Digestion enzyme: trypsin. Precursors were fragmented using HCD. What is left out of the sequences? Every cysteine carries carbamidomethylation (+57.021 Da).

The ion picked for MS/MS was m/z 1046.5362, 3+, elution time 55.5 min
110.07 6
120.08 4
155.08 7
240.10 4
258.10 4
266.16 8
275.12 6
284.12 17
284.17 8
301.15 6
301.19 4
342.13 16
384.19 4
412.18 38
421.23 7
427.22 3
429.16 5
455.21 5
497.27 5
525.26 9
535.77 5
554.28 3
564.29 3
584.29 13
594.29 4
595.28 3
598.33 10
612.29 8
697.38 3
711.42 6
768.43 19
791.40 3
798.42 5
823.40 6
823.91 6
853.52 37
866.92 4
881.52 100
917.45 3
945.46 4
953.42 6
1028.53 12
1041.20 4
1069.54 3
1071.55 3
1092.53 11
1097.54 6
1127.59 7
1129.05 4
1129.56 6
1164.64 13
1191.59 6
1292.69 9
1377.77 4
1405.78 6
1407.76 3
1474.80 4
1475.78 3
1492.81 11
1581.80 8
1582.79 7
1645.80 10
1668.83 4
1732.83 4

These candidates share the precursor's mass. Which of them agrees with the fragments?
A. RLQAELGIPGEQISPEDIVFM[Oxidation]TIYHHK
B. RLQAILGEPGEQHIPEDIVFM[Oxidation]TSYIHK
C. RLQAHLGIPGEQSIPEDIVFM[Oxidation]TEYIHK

The answer is A. How many b and y ions match? 22 for A, 5 for B and 1 for C.

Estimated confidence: almost certain
Peak labels:
b8	881.52
int(PGEQ)	412.18
a8	853.52
b7	768.43
int(PGE)	284.12
int(PED)	342.13
b11	1164.64
y4	584.29
y8-CH4SO	1028.53
y8	1092.53
b14	1492.81
y13	1645.80
b5	598.33
int(PGEQI)	525.26
b12	1292.69
int(PGEQIS)	612.29
y2-H2O	266.16
y13-CH4SO	1581.80
y2	284.17
y9-CH4SO	1127.59
y3	421.23
int(PG)	155.08
b6	711.42
b13	1405.78
y13++ isotope	823.91
y19++ isotope	1129.56
imm H	110.07
int(HH)	275.12
y9	1191.59
y13++	823.40
int(SPED)	429.16
y6	798.42
int(PEDI)	455.21
y14-CH4SO	1668.83
a13	1377.77
imm F	120.08
y7	945.46
y14	1732.83
y14++	866.92
y19++	1129.05
b14-H2O	1474.80
b14-NH3	1475.78
int(ISPE)	427.22
int(PEDIV)	554.28
y5	697.38
b17++	917.45
y13-CH4SO++	791.40